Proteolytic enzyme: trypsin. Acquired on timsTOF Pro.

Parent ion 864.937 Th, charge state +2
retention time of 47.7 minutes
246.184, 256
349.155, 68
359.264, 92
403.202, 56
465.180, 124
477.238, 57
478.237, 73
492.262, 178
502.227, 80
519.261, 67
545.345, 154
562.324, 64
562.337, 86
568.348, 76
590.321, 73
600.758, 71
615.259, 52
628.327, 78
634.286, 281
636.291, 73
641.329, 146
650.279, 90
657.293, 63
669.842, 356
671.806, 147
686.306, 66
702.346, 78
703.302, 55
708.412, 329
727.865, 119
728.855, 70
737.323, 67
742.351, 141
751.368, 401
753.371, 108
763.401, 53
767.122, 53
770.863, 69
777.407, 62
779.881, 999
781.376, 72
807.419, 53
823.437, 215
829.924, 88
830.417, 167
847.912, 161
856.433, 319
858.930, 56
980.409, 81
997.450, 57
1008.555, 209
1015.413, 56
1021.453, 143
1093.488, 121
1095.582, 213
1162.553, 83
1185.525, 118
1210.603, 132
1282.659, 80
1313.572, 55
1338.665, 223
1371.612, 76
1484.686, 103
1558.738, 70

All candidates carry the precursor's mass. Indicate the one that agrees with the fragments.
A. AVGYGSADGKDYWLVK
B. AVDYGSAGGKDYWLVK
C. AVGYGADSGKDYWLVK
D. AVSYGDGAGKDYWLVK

C
Totals of matched b and y ions: 14 for A, 10 for B, 18 for C and 12 for D.

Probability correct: 0.99
Annotation:
y2	246.184
y3	359.264
y4	545.345
y5	708.412
y6	823.437
y8	1008.555
y9	1095.582
y10	1210.603
y11 2+	641.329
y12	1338.665
y12 2+	669.842
y13 2+	751.368
y14	1558.738
y14 2+	779.881
b6	519.261
b7	634.286
b11	1021.453
b14 2+	742.351
y13-NH3	1484.686
y14-H2O 2+	770.863
b8-H2O	703.302
b11-H2O 2+	502.227
p-NH3 2+	856.433
internal DYW	465.180